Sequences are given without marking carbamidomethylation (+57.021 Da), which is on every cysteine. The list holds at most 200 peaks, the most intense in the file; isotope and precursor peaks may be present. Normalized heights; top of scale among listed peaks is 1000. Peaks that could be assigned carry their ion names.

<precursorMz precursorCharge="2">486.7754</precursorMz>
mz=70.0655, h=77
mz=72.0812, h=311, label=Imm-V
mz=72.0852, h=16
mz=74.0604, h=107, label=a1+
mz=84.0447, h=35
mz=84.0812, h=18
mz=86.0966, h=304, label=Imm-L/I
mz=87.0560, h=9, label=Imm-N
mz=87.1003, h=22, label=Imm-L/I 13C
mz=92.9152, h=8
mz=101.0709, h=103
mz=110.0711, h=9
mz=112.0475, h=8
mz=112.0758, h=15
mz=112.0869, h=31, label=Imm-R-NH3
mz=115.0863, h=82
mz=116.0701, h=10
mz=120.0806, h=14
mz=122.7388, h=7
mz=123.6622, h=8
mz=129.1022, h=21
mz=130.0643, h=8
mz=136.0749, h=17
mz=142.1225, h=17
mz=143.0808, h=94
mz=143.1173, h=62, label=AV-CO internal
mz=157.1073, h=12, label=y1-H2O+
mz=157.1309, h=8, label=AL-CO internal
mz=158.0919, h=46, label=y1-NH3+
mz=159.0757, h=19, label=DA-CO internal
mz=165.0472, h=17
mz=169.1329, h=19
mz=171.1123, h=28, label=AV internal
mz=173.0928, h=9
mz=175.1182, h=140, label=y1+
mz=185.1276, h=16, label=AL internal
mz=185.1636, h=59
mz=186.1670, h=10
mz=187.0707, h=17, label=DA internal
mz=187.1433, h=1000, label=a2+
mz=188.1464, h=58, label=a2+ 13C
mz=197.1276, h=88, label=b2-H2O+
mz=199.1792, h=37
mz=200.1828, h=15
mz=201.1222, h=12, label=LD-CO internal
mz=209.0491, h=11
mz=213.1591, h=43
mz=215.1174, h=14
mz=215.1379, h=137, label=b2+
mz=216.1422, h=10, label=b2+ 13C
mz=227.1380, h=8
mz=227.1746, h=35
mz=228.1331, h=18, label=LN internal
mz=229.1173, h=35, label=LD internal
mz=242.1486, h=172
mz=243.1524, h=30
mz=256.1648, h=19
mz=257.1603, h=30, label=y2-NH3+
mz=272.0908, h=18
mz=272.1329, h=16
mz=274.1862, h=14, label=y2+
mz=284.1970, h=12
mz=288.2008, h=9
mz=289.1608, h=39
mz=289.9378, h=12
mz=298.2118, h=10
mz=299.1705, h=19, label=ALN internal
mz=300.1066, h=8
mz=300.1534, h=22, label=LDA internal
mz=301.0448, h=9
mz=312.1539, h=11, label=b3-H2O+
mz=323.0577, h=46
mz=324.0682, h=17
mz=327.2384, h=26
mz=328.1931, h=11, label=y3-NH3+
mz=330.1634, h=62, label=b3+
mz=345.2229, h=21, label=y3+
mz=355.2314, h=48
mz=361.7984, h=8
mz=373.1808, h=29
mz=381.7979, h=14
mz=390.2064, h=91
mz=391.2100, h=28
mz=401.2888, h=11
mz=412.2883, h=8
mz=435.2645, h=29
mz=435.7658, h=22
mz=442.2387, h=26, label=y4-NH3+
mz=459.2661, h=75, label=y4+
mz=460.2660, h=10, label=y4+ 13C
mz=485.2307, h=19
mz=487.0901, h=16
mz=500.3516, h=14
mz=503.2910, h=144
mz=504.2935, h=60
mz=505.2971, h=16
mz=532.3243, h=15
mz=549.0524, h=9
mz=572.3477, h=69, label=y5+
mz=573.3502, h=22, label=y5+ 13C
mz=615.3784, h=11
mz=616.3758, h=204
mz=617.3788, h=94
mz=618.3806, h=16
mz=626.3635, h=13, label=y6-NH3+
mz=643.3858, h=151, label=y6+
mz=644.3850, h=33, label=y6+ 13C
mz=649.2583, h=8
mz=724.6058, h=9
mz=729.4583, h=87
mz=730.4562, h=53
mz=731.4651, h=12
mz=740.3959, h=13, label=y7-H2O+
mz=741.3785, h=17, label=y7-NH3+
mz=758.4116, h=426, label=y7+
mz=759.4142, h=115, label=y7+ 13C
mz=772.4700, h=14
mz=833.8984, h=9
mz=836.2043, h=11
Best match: TLDALNAVR [confident, 99%]
PTMs: none | Matched intensity: 60% | Protein's organism: Nitrospira moscoviensis | Measured neutral mass: 971.536 Da

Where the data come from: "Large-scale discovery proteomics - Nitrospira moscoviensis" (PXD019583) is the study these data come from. The sample derives from Nitrospira moscoviensis. Experimental condition: run type: fraction series; strain: M-1; genome: NZ_CP011801.1; material: cells; medium: NOB mineral salts medium with nitrite; setting: membrane bioreactor, steady state; extract: soluble protein fraction, high pH reversed-phase fractionated; fraction: high pH fraction 8. Digestion protease: trypsin. The instrument was Q Exactive.